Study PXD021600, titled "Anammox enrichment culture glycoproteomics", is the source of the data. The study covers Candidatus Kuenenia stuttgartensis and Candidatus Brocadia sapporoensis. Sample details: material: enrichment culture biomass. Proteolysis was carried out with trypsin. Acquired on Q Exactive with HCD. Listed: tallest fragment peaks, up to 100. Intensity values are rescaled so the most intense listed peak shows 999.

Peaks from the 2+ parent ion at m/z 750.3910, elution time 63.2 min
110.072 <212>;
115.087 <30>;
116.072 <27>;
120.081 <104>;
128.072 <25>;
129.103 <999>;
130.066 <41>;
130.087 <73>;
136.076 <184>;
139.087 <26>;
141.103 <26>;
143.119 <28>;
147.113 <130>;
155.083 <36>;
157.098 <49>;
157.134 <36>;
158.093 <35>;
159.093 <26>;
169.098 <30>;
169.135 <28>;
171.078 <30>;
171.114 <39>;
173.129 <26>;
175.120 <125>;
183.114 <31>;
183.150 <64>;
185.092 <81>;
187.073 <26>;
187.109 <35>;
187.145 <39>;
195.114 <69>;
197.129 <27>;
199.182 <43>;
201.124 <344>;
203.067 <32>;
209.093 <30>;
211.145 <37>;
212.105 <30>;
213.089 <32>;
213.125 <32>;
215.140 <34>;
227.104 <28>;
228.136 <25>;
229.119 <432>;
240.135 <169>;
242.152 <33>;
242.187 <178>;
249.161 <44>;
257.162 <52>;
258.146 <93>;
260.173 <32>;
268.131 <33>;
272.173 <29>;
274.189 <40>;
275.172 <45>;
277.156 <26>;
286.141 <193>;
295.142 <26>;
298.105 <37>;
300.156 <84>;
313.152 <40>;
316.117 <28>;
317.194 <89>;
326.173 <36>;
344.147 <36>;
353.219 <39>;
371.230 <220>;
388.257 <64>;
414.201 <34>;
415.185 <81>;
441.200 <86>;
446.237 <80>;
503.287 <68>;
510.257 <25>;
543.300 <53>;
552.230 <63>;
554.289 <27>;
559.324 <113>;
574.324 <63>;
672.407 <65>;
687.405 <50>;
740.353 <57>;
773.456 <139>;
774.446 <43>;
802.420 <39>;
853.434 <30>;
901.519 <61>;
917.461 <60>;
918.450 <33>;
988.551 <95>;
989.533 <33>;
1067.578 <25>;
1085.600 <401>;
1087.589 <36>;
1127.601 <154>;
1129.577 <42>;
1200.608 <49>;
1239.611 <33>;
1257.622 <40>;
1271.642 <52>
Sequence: VEADPSQTILEAAR
P(correct): 0.99
Formula: C63H106N18O24; Monoisotopic mass: 1498.7627 Da; Intensity explained: 32%; Bonds covered: 11 of 13; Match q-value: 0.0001; Neutral mass: 1498.767 Da
Annotated peaks:
ion	m/z
y1+	175.120
y3+	317.194
y4+	446.237
y5+	559.324
y6+	672.407
y7+	773.456
y8+	901.519
y9+	988.551
y10+	1085.600
y10++	543.300
y11+	1200.608
b2+	229.119
b3+	300.156
b4+	415.185
y1-NH3+	158.093
y10-H2O+	1067.578
a2+	201.124
internal PSQ-H2O	295.142
internal EAD-H2O	298.105
internal PSQ	313.152
internal EAD	316.117
internal PSQT	414.201
Likely also present: IKEPLDDLADLQK, charge 2, m/z 749.42; its peaks: y1+ 147.113, b2+ 242.187, y2+ 275.172, b3+ 371.230, y3+ 388.257, y4+ 503.287, y5+ 574.324, y6+ 687.405, y8+ 917.461, y10+ 1127.601